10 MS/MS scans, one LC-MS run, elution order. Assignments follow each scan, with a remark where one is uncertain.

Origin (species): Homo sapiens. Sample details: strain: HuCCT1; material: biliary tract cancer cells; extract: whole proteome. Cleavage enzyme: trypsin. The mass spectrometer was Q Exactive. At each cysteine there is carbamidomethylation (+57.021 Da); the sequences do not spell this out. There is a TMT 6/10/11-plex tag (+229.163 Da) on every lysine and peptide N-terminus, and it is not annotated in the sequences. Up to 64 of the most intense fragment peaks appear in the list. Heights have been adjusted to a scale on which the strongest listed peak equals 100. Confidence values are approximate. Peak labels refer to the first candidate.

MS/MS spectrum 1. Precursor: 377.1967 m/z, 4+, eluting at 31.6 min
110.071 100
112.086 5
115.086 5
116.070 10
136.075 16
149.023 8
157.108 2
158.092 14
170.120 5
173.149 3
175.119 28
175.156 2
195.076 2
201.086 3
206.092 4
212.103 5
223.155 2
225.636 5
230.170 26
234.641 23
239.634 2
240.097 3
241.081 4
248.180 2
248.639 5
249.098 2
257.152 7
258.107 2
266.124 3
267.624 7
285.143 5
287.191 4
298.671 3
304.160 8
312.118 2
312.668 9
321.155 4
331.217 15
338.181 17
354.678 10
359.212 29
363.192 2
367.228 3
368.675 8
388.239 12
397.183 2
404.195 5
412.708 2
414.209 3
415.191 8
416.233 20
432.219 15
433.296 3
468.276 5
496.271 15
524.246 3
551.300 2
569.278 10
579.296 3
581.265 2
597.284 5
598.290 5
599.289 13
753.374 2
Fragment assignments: {"y1 +R": 175.119, "y2 +Q[Deamidated]": 304.160, "y3 +Q": 432.219, "y4 +H": 569.278, "y4++": 285.143, "b1 +E": 359.212, "b2 +H": 496.271, "b2++": 248.639, "b3++ +Q": 312.668, "b4 +E": 753.374, "b5++ +A": 412.708, "y1-H2O": 157.108, "y1-NH3": 158.092, "y3-H2O": 414.209, "y3-NH3": 415.191, "b2-H2O++": 239.634, "b4-NH3++": 368.675, "b5-NH3++": 404.195, "a1": 331.217, "a2": 468.276, "int. EA": 201.086, "int. QE-H2O": 240.097, "int. QE": 258.107, "int. HQ": 266.124, "immonium H": 110.071, "immonium R-NH3": 112.086, "whole tag": 230.170}
Leading candidate: EHQEALHQQ[Deamidated]R, very likely, 95%
Backbone bonds with an ion: 9 of 9 | Stretches of unproven order: none

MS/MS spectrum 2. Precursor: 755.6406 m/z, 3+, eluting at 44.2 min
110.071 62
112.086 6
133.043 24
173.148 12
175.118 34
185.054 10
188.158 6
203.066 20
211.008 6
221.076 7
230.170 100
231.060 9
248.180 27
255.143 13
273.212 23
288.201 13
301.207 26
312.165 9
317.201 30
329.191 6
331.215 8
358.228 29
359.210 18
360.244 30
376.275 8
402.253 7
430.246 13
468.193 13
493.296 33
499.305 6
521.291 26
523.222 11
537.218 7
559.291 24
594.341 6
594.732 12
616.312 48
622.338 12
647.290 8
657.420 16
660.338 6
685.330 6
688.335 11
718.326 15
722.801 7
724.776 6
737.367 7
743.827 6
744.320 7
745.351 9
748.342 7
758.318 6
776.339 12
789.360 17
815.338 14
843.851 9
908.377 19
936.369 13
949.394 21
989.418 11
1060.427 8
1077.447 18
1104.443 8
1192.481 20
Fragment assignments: {"y1 +R": 175.118, "y3 +GP": 329.191, "y6 +GCT": 647.290, "y7 +A": 718.326, "y8 +A": 789.360, "y9 +C": 949.394, "y10 +Q": 1077.447, "y11 +N[Deamidated]": 1192.481, "b1 +S": 317.201, "b4 +PSD": 616.312, "b5 +C": 776.339, "b6 +C": 936.369, "b7++ +H": 537.218, "b8++ +N[Deamidated]": 594.732, "y2-NH3": 255.143, "y3-NH3": 312.165, "y10-NH3": 1060.427, "a5": 748.342, "a6": 908.377, "immonium H": 110.071, "immonium R-NH3": 112.086, "immonium C(cam)": 133.043, "whole tag": 230.170}
Leading candidate: SPSDCCHN[Deamidated]QCAAGCTGPR, near certain, 99%
Backbone bonds with an ion: 12 of 17 | Stretches of unproven order: P2-D4, G13-T15, G16-P17

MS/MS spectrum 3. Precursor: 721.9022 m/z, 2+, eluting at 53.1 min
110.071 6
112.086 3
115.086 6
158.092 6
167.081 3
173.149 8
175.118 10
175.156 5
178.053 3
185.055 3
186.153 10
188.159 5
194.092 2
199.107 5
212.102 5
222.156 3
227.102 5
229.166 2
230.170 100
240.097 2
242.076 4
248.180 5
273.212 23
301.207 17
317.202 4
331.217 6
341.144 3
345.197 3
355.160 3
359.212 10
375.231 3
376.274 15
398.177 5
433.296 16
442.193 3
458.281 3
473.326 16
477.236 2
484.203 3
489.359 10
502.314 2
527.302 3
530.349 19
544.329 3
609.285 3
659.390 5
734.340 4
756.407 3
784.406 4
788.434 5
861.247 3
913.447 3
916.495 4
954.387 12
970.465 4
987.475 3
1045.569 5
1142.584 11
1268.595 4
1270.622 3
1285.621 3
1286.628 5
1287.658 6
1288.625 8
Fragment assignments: {"y1 +K": 376.274, "y2 +P": 473.326, "y3 +G": 530.349, "y4 +E": 659.390, "y5 +E": 788.434, "y6 +Q": 916.495, "y8 +PQ[Deamidated]": 1142.584, "b1 +A": 301.207, "b3 +PQ[Deamidated]": 527.302, "b5 +QE": 784.406, "b6 +E": 913.447, "b7 +G": 970.465, "a1": 273.212, "a5": 756.407, "int. PQ[Deamidated]Q": 355.160, "int. PQ[Deamidated]QE": 484.203, "whole tag": 230.170}
Leading candidate: APQ[Deamidated]QEEGPK, very likely, 90%
Backbone bonds with an ion: 7 of 8 | Stretches of unproven order: P2-Q3

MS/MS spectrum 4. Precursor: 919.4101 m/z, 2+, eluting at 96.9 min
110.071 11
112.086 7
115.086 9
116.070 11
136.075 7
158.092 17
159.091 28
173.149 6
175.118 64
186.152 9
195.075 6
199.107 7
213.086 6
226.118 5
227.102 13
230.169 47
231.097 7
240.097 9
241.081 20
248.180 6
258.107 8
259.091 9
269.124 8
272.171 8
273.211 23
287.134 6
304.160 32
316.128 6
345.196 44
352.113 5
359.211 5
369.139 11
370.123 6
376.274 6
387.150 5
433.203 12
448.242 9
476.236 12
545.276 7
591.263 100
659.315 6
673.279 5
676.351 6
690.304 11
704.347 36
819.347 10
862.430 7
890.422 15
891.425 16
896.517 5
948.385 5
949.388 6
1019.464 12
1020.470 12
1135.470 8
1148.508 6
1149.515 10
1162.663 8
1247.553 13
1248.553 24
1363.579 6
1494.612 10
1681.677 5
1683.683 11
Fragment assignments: {"y1 +R": 175.118, "y2 +E": 304.160, "y3 +E": 433.203, "y5 +QE": 690.304, "y6 +Q[Deamidated]": 819.347, "y7 +E": 948.385, "y9 +LW": 1247.553, "b1 +D": 345.196, "b2 +M": 476.236, "b3 +D": 591.263, "b4 +L": 704.347, "b5 +W": 890.422, "b6 +E": 1019.464, "b7 +Q[Deamidated]": 1148.508, "y1-NH3": 158.092, "y2-NH3": 287.134, "y5-NH3": 673.279, "a2": 448.242, "a4": 676.351, "a5": 862.430, "int. EQ[Deamidated]-CO": 231.097, "int. EQ[Deamidated]-H2O": 241.081, "int. Q[Deamidated]Q": 258.107, "int. EQ[Deamidated]": 259.091, "int. WE": 316.128, "int. EQ[Deamidated]Q-H2O": 369.139, "int. EQ[Deamidated]Q": 387.150, "immonium R-NH3": 112.086, "immonium W": 159.091, "whole tag": 230.169, "b5 13C": 891.425, "b6 13C": 1020.470}
Leading candidate: DMDLWEQ[Deamidated]QEEER, near certain, 99%
Backbone bonds with an ion: 10 of 11 | Stretches of unproven order: Q8-E9

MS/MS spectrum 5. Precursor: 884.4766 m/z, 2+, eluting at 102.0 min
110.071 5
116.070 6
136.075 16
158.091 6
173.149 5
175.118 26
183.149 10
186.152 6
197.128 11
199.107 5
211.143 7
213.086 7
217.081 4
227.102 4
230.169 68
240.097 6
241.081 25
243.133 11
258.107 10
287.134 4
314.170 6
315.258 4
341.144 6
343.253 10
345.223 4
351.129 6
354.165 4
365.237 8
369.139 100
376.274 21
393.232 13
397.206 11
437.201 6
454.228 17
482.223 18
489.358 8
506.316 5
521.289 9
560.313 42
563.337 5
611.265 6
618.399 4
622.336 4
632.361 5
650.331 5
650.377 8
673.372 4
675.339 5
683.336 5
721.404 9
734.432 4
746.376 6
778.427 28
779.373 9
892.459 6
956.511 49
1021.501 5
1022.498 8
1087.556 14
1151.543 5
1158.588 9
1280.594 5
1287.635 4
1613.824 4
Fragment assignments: {"y1 +K": 376.274, "y2 +I": 489.358, "y3 +E": 618.399, "b1 +Y": 393.232, "b2 +Q": 521.289, "b3 +Q[Deamidated]": 650.331, "b4 +E": 779.373, "b5 +L": 892.459, "b6 +E": 1021.501, "a1": 365.237, "a3": 622.336, "immonium Y": 136.075, "whole tag": 230.169}
Leading candidate: YQQ[Deamidated]ELEEEIK, very likely, 85%
Backbone bonds with an ion: 9 of 9 | Stretches of unproven order: none

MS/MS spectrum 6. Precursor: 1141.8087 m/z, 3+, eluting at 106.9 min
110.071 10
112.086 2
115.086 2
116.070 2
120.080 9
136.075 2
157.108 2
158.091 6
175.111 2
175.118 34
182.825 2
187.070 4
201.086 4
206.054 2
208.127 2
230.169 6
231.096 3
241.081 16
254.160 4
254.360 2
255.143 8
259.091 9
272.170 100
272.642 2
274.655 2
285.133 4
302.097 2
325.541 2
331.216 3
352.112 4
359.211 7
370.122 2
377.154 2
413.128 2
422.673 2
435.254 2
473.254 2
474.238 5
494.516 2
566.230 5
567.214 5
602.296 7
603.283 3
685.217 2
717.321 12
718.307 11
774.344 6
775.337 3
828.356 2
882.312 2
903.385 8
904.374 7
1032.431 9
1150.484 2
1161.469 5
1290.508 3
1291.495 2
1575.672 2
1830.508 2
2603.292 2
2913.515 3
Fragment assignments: {"y1 +R": 175.118, "y2 +P": 272.170, "b1 +E": 359.211, "b2 +N": 473.254, "b3 +E": 602.296, "b4 +N[Deamidated]": 717.321, "b5 +G": 774.344, "b6 +E": 903.385, "b7 +E": 1032.431, "b8 +E": 1161.469, "b9 +E": 1290.508, "y1-H2O": 157.108, "y1-NH3": 158.091, "y2-H2O": 254.160, "y2-NH3": 255.143, "a1": 331.216, "int. GE": 187.070, "int. EA": 201.086, "int. EE-CO": 231.096, "int. EE-H2O": 241.081, "int. EE": 259.091, "int. FH": 285.133, "int. EN[Deamidated]G": 302.097, "immonium H": 110.071, "immonium R-NH3": 112.086, "immonium F": 120.080, "whole tag": 230.169}
Leading candidate: ENEN[Deamidated]GEEEEEEAEFGEEDLFHQ[Deamidated]QGDPR, long shot, 35%; alternatively ENEN[Deamidated]GEEEEEEAEFGEEDLFHQQ[Deamidated]GDPR, long shot, 35%; alternatively ENEN[Deamidated]GEEEEEEAEFGEEDLFHQQGDPR selected as M+1, long shot, 10%

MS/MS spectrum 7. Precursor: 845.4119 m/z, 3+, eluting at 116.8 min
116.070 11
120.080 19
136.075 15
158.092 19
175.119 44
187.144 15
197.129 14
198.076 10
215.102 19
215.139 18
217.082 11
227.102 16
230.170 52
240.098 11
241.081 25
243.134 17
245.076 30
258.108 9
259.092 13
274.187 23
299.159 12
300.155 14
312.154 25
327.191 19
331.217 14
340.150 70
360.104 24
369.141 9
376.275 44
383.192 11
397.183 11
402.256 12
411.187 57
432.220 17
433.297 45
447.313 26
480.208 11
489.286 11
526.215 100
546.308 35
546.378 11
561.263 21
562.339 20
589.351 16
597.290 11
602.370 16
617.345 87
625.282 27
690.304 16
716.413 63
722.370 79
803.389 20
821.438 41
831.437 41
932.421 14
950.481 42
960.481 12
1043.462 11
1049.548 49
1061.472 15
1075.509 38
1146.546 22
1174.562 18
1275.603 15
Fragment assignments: {"y1 +R": 175.119, "y3 +QQ[Deamidated]": 432.220, "y4 +E": 561.263, "y5 +E": 690.304, "y6 +L": 803.389, "y8 +EE": 1061.472, "y9 +L": 1174.562, "y10 +T": 1275.603, "b1 +T": 331.217, "b2 +A": 402.256, "b3 +S": 489.286, "b4 +G": 546.308, "b5 +A": 617.345, "b6 +V": 716.413, "b7 +D": 831.437, "b8 +E": 960.481, "b9 +D": 1075.509, "b10 +A": 1146.546, "y1-NH3": 158.092, "y8-H2O": 1043.462, "a5": 589.351, "int. DAL": 300.155, "int. DED": 360.104, "whole tag": 230.170}
Leading candidate: TASGAVDEDALTLEELEEQQ[Deamidated]R, likely, 65%; alternatively TASGAVDEDALTLEELEEQ[Deamidated]QR, long shot, 35%
These differ only in where the modification sits.

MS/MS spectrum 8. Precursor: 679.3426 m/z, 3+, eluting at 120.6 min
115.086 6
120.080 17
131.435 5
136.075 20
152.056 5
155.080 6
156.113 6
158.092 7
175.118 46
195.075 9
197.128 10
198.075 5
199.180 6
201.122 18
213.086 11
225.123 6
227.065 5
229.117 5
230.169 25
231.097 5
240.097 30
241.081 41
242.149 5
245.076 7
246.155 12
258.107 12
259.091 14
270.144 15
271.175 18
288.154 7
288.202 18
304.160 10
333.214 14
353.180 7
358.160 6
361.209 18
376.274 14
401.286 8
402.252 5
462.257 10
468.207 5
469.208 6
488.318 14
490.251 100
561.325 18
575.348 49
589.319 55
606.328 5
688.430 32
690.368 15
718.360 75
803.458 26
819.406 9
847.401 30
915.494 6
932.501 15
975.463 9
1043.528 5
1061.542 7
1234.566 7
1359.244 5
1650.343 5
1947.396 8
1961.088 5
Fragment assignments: {"y1 +R": 175.118, "y2 +I": 288.202, "y3 +L": 401.286, "y4 +S": 488.318, "y5 +S": 575.348, "y6 +I": 688.430, "y7 +D": 803.458, "y8 +E": 932.501, "y9 +E": 1061.542, "b1 +M": 361.209, "b2 +E": 490.251, "b3 +V": 589.319, "b4 +Q[Deamidated]": 718.360, "b5 +E": 847.401, "b6 +Q": 975.463, "y1-NH3": 158.092, "y2-NH3": 271.175, "y9-H2O": 1043.528, "a1": 333.214, "a2": 462.257, "a3": 561.325, "a4": 690.368, "a5": 819.406, "int. IS": 201.122, "int. ED-H2O": 227.065, "int. EV": 229.117, "int. Q[Deamidated]E-CO": 231.097, "int. EQ-H2O": 240.097, "int. Q[Deamidated]E-H2O": 241.081, "int. ED": 245.076, "int. EQ": 258.107, "int. Q[Deamidated]E": 259.091, "int. ISS-H2O": 270.144, "int. ISS": 288.154, "int. EVQ[Deamidated]": 358.160, "whole tag": 230.169}
Leading candidate: MEVQ[Deamidated]EQEEDISSLIR, near certain, 99%
Backbone bonds with an ion: 14 of 14 | Stretches of unproven order: none

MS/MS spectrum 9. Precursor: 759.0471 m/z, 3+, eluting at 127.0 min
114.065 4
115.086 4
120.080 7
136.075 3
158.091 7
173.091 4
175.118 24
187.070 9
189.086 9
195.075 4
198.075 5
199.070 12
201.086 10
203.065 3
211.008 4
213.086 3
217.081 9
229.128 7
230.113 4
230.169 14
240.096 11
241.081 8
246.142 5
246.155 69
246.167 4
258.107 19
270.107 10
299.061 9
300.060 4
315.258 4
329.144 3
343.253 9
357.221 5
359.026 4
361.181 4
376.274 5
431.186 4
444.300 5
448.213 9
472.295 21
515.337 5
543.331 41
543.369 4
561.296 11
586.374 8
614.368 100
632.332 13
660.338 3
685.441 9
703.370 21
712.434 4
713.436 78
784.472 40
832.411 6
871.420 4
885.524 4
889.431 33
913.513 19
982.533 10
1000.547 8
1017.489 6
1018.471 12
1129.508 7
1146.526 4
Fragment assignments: {"y1 +R": 175.118, "y2 +A": 246.155, "y3 +D": 361.181, "y4 +S": 448.213, "y5 +L": 561.296, "y6 +A": 632.332, "y7 +A": 703.370, "y8 +E": 832.411, "y9 +G": 889.431, "y10 +Q[Deamidated]": 1018.471, "y11 +Q": 1146.526, "b1 +L": 343.253, "b2 +E": 472.295, "b3 +A": 543.331, "b4 +A": 614.368, "b5 +V": 713.436, "b6 +A": 784.472, "b7 +Q[Deamidated]": 913.513, "b8 +S": 1000.547, "y1-NH3": 158.091, "y2-NH3": 229.128, "y4-NH3": 431.186, "y9-H2O": 871.420, "y11-NH3": 1129.508, "b8-H2O": 982.533, "a1": 315.258, "a2": 444.300, "a3": 515.337, "a4": 586.374, "a5": 685.441, "a7": 885.524, "int. EA-CO": 173.091, "int. Q[Deamidated]G": 187.070, "int. Q[Deamidated]S-CO": 189.086, "int. Q[Deamidated]S-H2O": 199.070, "int. EA": 201.086, "int. SD": 203.065, "int. Q[Deamidated]S": 217.081, "int. EQ-CO": 230.113, "int. EQ-H2O": 240.096, "int. EQ": 258.107, "int. GEAA": 329.144, "whole tag": 230.169}
Leading candidate: LEAAVAQ[Deamidated]SEQQ[Deamidated]GEAALSDAR, very likely, 85%; alternatively LEAAVAQ[Deamidated]SEQ[Deamidated]QGEAALSDAR, long shot, 15%
These differ only in where the modification sits.
Backbone bonds with an ion: 19 of 19 | Stretches of unproven order: none

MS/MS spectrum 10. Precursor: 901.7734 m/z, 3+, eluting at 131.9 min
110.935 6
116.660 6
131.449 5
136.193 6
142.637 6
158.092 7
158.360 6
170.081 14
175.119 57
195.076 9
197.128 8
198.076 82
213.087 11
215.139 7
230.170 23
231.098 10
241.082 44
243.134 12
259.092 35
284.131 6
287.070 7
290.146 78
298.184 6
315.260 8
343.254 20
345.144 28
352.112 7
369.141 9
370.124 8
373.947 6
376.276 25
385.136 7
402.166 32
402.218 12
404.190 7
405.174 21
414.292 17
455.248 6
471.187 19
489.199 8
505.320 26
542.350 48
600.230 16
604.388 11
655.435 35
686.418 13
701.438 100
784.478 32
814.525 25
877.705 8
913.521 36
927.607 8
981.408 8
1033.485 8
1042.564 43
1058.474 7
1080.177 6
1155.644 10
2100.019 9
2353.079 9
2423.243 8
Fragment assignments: {"y1 +R": 175.119, "y2 +D": 290.146, "y3 +N[Deamidated]": 405.174, "y9": 1033.485, "b1 +I": 343.254, "b2 +A": 414.292, "b3 +Q": 542.350, "b4 +L": 655.435, "b5 +E": 784.478, "b6 +E": 913.521, "b7 +E": 1042.564, "b8 +L": 1155.644, "y1-NH3": 158.092, "a1": 315.260, "int. QGN[Deamidated]T": 402.166, "whole tag": 230.170}
Leading candidate: IAQLEEELEEEQGN[Deamidated]TELIN[Deamidated]DR, likely, 75%